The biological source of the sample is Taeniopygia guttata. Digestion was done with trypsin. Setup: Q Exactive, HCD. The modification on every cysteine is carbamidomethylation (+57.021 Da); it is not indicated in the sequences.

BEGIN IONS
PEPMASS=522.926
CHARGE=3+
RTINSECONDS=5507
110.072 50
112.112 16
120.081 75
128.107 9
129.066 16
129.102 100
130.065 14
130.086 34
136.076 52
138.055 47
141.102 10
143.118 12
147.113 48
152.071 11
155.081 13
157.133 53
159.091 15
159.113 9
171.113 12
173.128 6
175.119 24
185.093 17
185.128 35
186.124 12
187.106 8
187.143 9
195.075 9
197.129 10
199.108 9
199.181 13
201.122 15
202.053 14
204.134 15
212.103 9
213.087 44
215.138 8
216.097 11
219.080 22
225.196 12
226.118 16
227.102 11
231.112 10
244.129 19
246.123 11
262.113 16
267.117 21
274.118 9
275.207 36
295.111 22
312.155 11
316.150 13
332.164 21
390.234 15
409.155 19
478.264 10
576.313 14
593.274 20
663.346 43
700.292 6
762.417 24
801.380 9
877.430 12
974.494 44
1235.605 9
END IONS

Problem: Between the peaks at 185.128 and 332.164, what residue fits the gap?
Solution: They sit 147.036 apart, and that matches methionine (M) with oxidation (residue mass 147.035).

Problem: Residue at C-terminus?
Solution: K, that is, lysine.

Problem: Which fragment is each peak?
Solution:
147.113 → y1
275.207 → y2
390.234 → y3
576.313 → y4
663.346 → y5
762.417 → y6
974.494 → y8
1235.605 → y10
185.128 → b2
332.164 → b3
593.274 → b5
129.102 → y1-H2O
130.086 → y1-NH3
187.106 → y3-NH3²⁺
157.133 → a2
312.155 → int PDV
409.155 → int M[+15.9949]FN
700.292 → int PDVSWD
120.081 → imm F
159.091 → imm W

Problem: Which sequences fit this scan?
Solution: LAM[+15.9949]FNPDVSWDKK 99%

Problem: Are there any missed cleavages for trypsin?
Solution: It contains 1, located after K12.